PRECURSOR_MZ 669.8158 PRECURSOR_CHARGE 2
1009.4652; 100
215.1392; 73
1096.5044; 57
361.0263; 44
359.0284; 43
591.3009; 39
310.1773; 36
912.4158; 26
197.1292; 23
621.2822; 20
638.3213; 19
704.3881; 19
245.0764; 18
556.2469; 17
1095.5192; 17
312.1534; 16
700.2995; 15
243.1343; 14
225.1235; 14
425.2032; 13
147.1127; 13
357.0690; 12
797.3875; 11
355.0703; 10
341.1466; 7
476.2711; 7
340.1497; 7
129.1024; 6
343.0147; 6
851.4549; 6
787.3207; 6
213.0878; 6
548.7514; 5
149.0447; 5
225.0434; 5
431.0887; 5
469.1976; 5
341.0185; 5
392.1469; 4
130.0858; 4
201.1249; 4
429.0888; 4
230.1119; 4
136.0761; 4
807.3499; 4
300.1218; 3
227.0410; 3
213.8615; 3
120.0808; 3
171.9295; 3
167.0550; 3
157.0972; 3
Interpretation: EISPDQLMDYK 99%
Mods: none | Chemical formula: C58H91N13O21S | From protein: Vesicle-associated membrane protein/synaptobrevin-binding protein isoform X1 (LOC113494037, A0A7E5VI16) | Protein positions: 110-120 | Taxon: Trichoplusia ni | Stretches of unproven order: E1-I2, Q6-L7
Peak annotations: 1009.47 = y8 | 215.14 = a2 | 1096.50 = y9 | 310.18 = y2 | 912.42 = y7 | 556.25 = y4 | 312.15 = b3-H2O | 700.30 = internal PDQLMD | 243.13 = b2 | 225.12 = b2-H2O | 425.20 = y3 | 147.11 = y1 | 797.39 = y6 | 341.15 = internal PDQ | 129.10 = y1-H2O | 213.09 = internal PD | 548.75 = y9(2+) | 130.09 = y1-NH3 | 201.12 = internal IS | 136.08 = imm Y | 300.12 = internal SPD

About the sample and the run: The study covers Spodoptera frugiperda and Trichoplusia ni. Sample details: strain: High Five; material: cells; extract: tryptic peptides, high pH reversed-phase prefractionated; method: MaxQuant Andromeda peak list, HCD FTMS. Protease for the digest: trypsin. Where isotope peaks gave a fragment's charge, it was converted to its singly charged m/z.